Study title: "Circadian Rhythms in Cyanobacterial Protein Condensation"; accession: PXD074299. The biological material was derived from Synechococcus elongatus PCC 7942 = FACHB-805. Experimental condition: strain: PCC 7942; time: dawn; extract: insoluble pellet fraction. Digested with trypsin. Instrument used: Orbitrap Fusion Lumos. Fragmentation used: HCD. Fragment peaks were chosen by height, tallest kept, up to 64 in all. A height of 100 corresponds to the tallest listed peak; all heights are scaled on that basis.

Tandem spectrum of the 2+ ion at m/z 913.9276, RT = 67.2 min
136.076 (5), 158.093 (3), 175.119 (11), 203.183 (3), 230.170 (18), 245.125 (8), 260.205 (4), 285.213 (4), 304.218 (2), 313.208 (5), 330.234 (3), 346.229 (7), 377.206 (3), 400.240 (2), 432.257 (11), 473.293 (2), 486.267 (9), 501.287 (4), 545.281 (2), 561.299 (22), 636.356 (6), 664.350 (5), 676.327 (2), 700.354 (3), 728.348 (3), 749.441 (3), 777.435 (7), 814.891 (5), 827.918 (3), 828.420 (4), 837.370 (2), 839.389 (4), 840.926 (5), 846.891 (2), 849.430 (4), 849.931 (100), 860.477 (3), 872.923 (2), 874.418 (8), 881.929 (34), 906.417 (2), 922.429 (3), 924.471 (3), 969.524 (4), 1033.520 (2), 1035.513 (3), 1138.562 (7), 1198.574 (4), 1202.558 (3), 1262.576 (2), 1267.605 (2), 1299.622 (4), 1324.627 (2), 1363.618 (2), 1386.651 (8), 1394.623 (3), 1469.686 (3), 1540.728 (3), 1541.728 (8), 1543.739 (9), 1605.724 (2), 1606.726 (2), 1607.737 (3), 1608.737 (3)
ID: [TMT6plex]-M[Oxidation]STYLM[Oxidation]YDEGLSR
Reliability: 99%
Chemical formula: C75[13C]4H124N17[15N]O27S2
Calculated monoisotopic mass: 1825.8429 Da
Error: -1.2 ppm
Intensity explained: 42%
Cleavages seen: 9 of 12
Residues the ladder does not order: L5-M6, G10-S12
Fragment ions:
| m/z | ion |
|---|---|
| 136.076 | imm. Y |
| 158.093 | y1-NH3 |
| 175.119 | y1 |
| 230.170 | intact tag |
| 245.125 | y2-NH3 |
| 377.206 | b1 |
| 400.240 | b2-CH4SO |
| 432.257 | y4 |
| 501.287 | b3-CH4SO |
| 561.299 | y5 |
| 664.350 | b4-CH4SO |
| 676.327 | y6 |
| 700.354 | a4 |
| 728.348 | b4 |
| 777.435 | b5-CH4SO |
| 839.389 | y7 |
| 881.929 | p-CH4SO^2 |
| 922.429 | y8-CH4SO |
| 924.471 | b6-CH4SO |
| 1035.513 | y9-CH4SO |
| 1198.574 | y10-CH4SO |
| 1202.558 | b8-CH4SO |
| 1262.576 | y10 |
| 1299.622 | y11-CH4SO |
| 1363.618 | y11 |
| 1386.651 | y12-CH4SO |